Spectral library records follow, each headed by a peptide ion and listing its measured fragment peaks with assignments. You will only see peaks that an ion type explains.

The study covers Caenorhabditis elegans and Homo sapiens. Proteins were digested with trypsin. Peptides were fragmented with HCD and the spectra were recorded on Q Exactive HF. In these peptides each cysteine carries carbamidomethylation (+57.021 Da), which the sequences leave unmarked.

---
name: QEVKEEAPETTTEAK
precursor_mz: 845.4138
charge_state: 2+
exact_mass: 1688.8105
data:
  129.102: 100  # y1-H2O
  130.087: 16  # y1-NH3
  147.113: 34  # y1
  201.122: 10  # y2-NH3
  218.150: 35  # y2
  227.101: 9  # int. PE
  228.168: 13  # int. VK
  229.116: 15  # int. EV
  230.114: 17  # a2
  240.098: 25  # b2-H2O
  240.135: 7  # int. KE-H2O
  258.106: 42  # b2
  258.142: 33  # int. KE
  329.179: 14  # a3
  339.164: 21  # b3-H2O
  347.189: 10  # y3
  357.177: 20  # b3
  448.236: 10  # y4
  458.223: 11  # int. KEEA
  597.279: 13  # b5-NH3
  650.328: 11  # y6
  667.317: 11  # y12^2
  716.855: 7  # y13^2
  796.376: 11  # b7-H2O
  797.369: 11  # b7-NH3
  814.391: 10  # b7
  836.408: 39  # prec-H2O^2
  876.431: 51  # y8
  947.475: 23  # y9
  1076.507: 26  # y10
  1187.538: 7  # y11-H2O
  1205.546: 29  # y11
  1333.648: 17  # y12
How sure: confident

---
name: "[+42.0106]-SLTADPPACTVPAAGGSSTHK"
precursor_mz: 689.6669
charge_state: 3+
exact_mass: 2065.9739
data:
  147.113: 25  # y1
  169.097: 13  # int. PA
  173.092: 12  # int. TA
  173.129: 32  # int. TV-CO
  185.092: 16  # int. DP-CO
  197.129: 22  # int. VP
  201.124: 18  # int. TV
  213.088: 10  # int. DP
  215.139: 22  # a2
  225.123: 45  # b2-H2O
  240.135: 9  # int. PAA
  243.134: 26  # b2
  266.150: 16  # int. PPA
  284.172: 12  # y2
  288.118: 18  # int. TAD
  326.171: 71  # b3-H2O
  344.182: 19  # b3
  381.177: 8  # int. ADPP
  397.209: 24  # b4-H2O
  426.179: 9  # int. PPAC
  456.731: 15  # y10^2
  512.234: 11  # b5-H2O
  527.228: 11  # int. PPACT
  626.297: 13  # int. PPACTV
  673.322: 21  # y7
  720.847: 7  # y15^2
  744.367: 15  # y8
  760.377: 8  # y16-H2O^2
  769.376: 100  # y16^2
  815.409: 10  # y9
  894.441: 9  # y10-H2O
  912.456: 90  # y10
  1011.527: 9  # y11
  1112.560: 9  # y12
  1440.708: 9  # y15
How sure: confident